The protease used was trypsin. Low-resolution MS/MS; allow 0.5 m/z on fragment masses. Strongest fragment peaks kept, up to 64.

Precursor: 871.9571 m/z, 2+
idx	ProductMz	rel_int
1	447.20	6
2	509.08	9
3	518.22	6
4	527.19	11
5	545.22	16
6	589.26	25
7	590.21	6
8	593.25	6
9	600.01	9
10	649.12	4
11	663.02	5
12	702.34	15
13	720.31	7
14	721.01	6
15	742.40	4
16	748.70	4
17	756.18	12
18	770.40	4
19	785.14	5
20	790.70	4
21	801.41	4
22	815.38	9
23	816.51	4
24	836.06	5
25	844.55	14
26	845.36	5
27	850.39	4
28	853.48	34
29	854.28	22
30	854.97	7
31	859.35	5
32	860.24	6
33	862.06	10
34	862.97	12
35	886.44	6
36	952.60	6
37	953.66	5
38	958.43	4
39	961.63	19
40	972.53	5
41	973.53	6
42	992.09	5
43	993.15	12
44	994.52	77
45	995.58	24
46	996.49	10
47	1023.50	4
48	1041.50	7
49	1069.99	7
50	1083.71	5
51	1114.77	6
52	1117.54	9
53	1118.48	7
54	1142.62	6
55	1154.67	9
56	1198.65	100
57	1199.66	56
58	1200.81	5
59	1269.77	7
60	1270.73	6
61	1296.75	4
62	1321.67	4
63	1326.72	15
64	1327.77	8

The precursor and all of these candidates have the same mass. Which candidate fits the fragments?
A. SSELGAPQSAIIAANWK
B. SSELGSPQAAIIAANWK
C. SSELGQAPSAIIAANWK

Choice A, SSELGAPQSAIIAANWK. Matched b and y ions by option: 18 for A, 13 for B and 15 for C.

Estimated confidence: 0.99
Peak assignments:
ion	m/z
y3	447.20
y4	518.22
b6-H2O	527.19
b6	545.22
y5	589.26
y5 iso1	590.21
y11^2	600.01
y6	702.34
b8	770.40
y7	815.38
y7 iso1	816.51
prec-H2O^2	862.97
y8	886.44
y9	973.53
b11-H2O	1023.50
b11	1041.50
b12	1154.67
y11	1198.65
y11 iso1	1199.66
y12	1269.77
y12 iso1	1270.73
b14	1296.75
y13	1326.72
y13 iso1	1327.77